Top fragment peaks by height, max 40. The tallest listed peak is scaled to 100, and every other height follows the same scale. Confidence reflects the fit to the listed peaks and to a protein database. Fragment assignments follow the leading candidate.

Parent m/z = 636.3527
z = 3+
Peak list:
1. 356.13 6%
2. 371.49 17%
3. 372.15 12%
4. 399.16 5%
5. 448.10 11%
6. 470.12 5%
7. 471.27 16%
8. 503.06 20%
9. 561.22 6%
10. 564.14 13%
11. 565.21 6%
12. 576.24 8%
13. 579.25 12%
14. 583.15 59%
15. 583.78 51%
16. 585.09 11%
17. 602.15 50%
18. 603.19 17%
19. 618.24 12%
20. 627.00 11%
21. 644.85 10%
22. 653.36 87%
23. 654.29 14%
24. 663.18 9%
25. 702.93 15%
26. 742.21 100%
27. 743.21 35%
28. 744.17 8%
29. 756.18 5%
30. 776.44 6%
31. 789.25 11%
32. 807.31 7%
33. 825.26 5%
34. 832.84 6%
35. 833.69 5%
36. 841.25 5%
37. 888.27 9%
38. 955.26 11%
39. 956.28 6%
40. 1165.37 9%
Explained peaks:
- y6, 742.21
- y6^2, 371.49
- y7, 841.25
- y8, 955.26
- y10^2, 576.24
- y12^2, 653.36
- y13^2, 702.93
- y14^2, 776.44
- y15^2, 832.84
- b3, 356.13
- b4, 503.06
- b5, 602.15
- b7, 756.18
- b11, 1165.37
- b11^2, 583.15
- b5-NH3, 585.09
- y16-NH3^2 or y16-H2O^2, 888.27
- b5 13C, 603.19
- y6 13C, 743.21
- y8 13C, 956.28
Likeliest peptide: NQLFVPGPVNVPEEVLR (confident, 99%)
Mods: none | Formula: C87H139N23O25 | Monoisotopic mass: 1906.0312 Da | Cleavages seen: 8 of 16 | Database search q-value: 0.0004 | Protein: alanine--glyoxylate transaminase (KP509_12G065300, A0A8T2TPJ6) | Position in protein: 10-26 | Observed mass: 1906.036 Da

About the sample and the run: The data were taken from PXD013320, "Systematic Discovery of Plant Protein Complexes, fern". Biological source: Ceratopteris richardii. Experimental condition: run type: fraction series; material: frond extract; extract: native extract, size exclusion chromatography. Peptides were generated by digestion with trypsin. The mass spectrometer used for acquisition was Orbitrap Fusion. Fragment m/z values are accurate only to about 0.5.